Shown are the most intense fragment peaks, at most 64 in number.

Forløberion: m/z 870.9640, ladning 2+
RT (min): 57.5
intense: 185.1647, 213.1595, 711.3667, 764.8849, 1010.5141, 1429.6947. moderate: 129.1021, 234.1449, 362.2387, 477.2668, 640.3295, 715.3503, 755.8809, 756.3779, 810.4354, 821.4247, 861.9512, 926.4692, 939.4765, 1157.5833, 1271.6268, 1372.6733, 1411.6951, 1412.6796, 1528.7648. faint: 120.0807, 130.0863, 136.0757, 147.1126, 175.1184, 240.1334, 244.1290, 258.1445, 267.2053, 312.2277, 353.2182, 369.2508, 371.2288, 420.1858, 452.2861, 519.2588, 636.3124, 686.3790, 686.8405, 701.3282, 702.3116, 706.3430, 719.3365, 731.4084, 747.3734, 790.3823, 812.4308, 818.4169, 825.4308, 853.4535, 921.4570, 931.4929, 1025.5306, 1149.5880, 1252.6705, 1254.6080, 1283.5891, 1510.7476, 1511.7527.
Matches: {"VLVGTNFAEVAYDKSK": "high"}
Formula: C79H125N19O25
Monoisotopic mass: 1739.9094 Da
Precursor mass error: +2.3 ppm
Explained intensity: 89%
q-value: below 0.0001
Species: Nasonia vitripennis
Measured neutral mass: 1739.913 Da
Explained peaks: immonium F = 120.0807; y1-H2O = 129.1021; y1-NH3 = 130.0863; immonium Y = 136.0757; y1 = 147.1126; a2 = 185.1647; b2 = 213.1595; y2 = 234.1449; int(VGT-H2O) = 240.1334; int(DK) = 244.1290; int(VGT) = 258.1445; b3 = 312.2277; y3 = 362.2387; b4 = 369.2508; int(LVGT) = 371.2288; int(GTNF) = 420.1858; b5-H2O = 452.2861; y4 = 477.2668; y11++ = 636.3124; y5 = 640.3295; y12++ = 686.8405; y13-H2O++ = 706.3430; y6 = 711.3667; y13++ = 715.3503; b7 = 731.4084; y14-H2O++ = 755.8809; y14-NH3++ = 756.3779; y14++ = 764.8849; y7 = 810.4354; y15++ = 821.4247; parent-H2O++ = 861.9512; b9 = 931.4929; y8 = 939.4765; y9 = 1010.5141; y10 = 1157.5833; y11-NH3 = 1254.6080; y11 = 1271.6268; y12 = 1372.6733; y13-H2O = 1411.6951; y13-NH3 = 1412.6796; y13 = 1429.6947; y14-H2O = 1510.7476; y14-H2O isotope = 1511.7527; y14 = 1528.7648

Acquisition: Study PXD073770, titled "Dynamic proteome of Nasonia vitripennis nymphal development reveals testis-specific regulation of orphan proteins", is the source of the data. The sample is from Nasonia vitripennis. Cleavage enzyme: trypsin. Note that the instrument was Q Exactive HF.